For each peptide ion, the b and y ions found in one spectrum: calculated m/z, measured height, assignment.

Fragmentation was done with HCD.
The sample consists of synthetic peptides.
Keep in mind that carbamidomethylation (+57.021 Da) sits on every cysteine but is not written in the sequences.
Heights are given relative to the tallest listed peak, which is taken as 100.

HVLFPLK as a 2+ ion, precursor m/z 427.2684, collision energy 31
1) 497.287|100 b4
2) 237.135|74 b2
3) 147.113|63 y1
4) 357.250|52 y3
5) 617.402|40 y5
6) 716.471|24 y6
7) 350.219|22 b3
8) 260.197|19 y2
9) 504.318|15 y4
10) 707.424|11 b6
11) 594.340|3 b5
12) 297.674|2 b5^2

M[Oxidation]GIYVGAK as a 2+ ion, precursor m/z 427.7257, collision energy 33
1) 147.113|100 y1
2) 275.171|19 y3
3) 537.303|13 y5
4) 218.150|8 y2
5) 374.240|7 y4
6) 205.064|3 b2
7) 707.409|3 y7
8) 318.148|3 b3

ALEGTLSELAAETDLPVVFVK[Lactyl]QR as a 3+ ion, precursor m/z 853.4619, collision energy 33
1) 1044.620|100 y8
2) 848.499|45 y6
3) 749.430|42 y5
4) 602.362|18 y4
5) 947.567|14 y7
6) 503.294|13 y3
7) 522.814|8 y8^2
8) 175.119|7 y1
9) 185.128|7 b2
10) 801.399|6 b8
11) 914.483|6 b9
12) 1157.704|5 y9
13) 303.178|5 y2
14) 985.520|5 b10
15) 1272.731|5 y10
16) 472.240|4 b5
17) 1056.557|4 b11
18) 585.324|4 b6
19) 1373.779|3 y11
20) 672.356|3 b7
21) 1185.600|3 b12
22) 1502.821|3 y12
23) 314.171|3 b3
24) 1401.674|3 b14
25) 1573.858|1 y13
26) 1644.896|1 y14
27) 1094.597|1 y19^2
28) 371.193|1 b4

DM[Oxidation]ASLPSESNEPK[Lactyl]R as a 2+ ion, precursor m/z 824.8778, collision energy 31
1) 1115.533|100 y9
2) 175.119|92 y1
3) 263.070|36 b2
4) 334.107|20 b3
5) 421.139|20 b4
6) 472.288|19 y3
7) 1315.649|17 y11
8) 1228.617|10 y10
9) 558.270|8 y9^2
10) 1018.480|7 y8
11) 466.228|7 y7^2
12) 802.405|7 y6
13) 534.223|6 b5
14) 931.448|5 y7
15) 1386.686|5 y12
16) 601.330|4 y4
17) 1474.637|2 b13